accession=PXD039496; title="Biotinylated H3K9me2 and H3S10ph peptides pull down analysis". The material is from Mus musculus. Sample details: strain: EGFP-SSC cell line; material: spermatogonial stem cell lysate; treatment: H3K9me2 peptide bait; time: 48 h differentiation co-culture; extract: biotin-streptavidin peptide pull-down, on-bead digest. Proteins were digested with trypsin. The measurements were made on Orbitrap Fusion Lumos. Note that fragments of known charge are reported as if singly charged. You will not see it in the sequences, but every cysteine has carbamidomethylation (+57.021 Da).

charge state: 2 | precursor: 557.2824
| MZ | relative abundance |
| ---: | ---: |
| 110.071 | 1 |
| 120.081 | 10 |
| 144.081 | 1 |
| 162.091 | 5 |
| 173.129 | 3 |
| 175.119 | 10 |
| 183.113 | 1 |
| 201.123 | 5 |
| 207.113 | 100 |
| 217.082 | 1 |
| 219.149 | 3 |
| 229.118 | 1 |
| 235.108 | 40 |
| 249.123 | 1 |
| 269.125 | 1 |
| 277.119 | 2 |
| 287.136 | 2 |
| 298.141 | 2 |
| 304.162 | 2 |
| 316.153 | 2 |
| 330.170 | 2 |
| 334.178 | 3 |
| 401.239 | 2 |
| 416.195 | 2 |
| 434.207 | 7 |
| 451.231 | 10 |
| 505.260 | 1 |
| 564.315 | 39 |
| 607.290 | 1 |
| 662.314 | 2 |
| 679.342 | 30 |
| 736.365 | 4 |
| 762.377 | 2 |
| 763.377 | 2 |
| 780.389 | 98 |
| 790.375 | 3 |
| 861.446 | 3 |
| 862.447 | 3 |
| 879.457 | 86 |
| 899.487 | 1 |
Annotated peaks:
F immonium	120.081
internal-VT-CO	173.129
y1	175.119
internal-VT-H2O	183.113
internal-VT	201.123
a2	207.113
internal-TD	217.082
internal-DI	229.118
b2	235.108
internal-FE-CO	249.123
internal-FE	277.119
y2-NH3	287.136
internal-VTD-H2O	298.141
y2	304.162
internal-VTD	316.153
b3	334.178
y3-NH3	434.207
y3	451.231
y4	564.315
y5-NH3	662.314
y5	679.342
y6-H2O	762.377
y6	780.389
y7-H2O	861.446
y7	879.457
Putative peptide: SFVTDIFER
Estimated probability: 99%
Close rivals: nothing close
Theoretical neutral mass: 1112.5502 Da
Precursor mass error: +0.0 ppm
Explained intensity: 93%
Protein match: Histone H2B type 1-A (H2bc1, P70696)
Taxon: Mus musculus
Neutral mass: 1112.550 Da
Peptide ends: one end was not made by the enzyme
Order taken from the database: S1-F2